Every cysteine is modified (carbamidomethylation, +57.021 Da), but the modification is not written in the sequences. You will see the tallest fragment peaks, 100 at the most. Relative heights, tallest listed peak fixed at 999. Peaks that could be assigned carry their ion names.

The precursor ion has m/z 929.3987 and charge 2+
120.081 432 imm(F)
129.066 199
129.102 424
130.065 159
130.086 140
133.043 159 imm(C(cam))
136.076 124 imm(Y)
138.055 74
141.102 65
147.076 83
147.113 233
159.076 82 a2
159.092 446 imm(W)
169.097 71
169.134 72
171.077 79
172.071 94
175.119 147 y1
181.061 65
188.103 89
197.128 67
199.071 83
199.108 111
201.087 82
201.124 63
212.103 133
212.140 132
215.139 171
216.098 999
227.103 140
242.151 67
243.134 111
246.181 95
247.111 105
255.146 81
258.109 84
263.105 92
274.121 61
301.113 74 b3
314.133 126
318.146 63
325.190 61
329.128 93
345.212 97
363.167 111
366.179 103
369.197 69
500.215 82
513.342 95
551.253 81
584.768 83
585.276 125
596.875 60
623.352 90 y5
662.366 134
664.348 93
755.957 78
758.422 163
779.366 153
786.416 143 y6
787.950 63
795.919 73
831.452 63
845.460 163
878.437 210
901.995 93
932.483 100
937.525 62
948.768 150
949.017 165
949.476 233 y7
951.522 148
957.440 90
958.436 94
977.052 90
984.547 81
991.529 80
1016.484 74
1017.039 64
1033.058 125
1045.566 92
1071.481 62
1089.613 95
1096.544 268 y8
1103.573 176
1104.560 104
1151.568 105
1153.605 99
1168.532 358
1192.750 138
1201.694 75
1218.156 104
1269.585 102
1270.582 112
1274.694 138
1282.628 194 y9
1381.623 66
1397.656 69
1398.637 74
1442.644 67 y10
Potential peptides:
1. DANDCWFYYTYAIR (99%)
Chemical formula: C86H112N20O25S | Mass error: +0.0 ppm | Bond coverage: 8 of 13 | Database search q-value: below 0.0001 | Taxon: Dicentrarchus labrax | Order not fixed by the main ion series: D1-N3, T10-I13

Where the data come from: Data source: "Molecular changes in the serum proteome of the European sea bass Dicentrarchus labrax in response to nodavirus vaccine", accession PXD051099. The analysed material came from Dicentrarchus labrax. The sample: material: blood serum. The proteins had been digested by trypsin. Acquired on Orbitrap Exploris 480.